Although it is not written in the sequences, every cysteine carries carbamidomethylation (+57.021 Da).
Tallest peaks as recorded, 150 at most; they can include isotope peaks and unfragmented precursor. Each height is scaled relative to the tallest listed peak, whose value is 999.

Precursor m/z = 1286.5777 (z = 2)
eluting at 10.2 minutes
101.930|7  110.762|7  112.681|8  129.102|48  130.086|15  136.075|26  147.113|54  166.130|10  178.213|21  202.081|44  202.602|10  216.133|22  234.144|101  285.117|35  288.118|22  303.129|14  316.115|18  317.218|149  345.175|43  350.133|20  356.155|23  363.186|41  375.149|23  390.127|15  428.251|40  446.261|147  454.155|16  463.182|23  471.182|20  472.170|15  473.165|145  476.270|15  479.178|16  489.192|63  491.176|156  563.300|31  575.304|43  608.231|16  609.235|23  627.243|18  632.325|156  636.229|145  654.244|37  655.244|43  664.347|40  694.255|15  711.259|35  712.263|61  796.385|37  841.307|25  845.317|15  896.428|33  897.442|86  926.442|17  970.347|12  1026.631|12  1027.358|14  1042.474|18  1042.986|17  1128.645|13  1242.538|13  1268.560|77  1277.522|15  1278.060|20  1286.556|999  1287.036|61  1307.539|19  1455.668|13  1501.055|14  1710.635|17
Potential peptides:
* NSTADISIGEEEREDFDTSIESK: 0.99
Formula: C105H166N28O47
Theoretical neutral mass: 2571.1460 Da
Precursor error: -2.0 ppm
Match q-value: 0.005
Peak identities:
- y2, 234.144
- b5, 489.192
- y1, 147.113
- y1-H2O, 129.102
- b2, 202.081
- y3-H2O, 345.175
- y3, 363.186
- y6, 664.347
- b3-H2O, 285.117
- y5, 563.300
- STAD internal, 375.149
- b4-H2O, 356.155
- TAD internal, 288.118
- y2-H2O, 216.133
- b5-H2O, 471.182
- prec-NH3^2, 1278.060
- GEE internal, 316.115
- y18^2, 1042.474
- y8, 926.442
- DFDT internal, 479.178
- y4, 476.270
- y1-NH3, 130.086
- b5-NH3, 472.170
- b3, 303.129
- y12, 1455.668

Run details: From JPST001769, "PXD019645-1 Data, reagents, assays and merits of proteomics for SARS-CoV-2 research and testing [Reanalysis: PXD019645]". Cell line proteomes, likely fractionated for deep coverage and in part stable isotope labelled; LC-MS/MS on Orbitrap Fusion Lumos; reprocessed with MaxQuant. The protease used was trypsin. Data acquired on Orbitrap Fusion Lumos.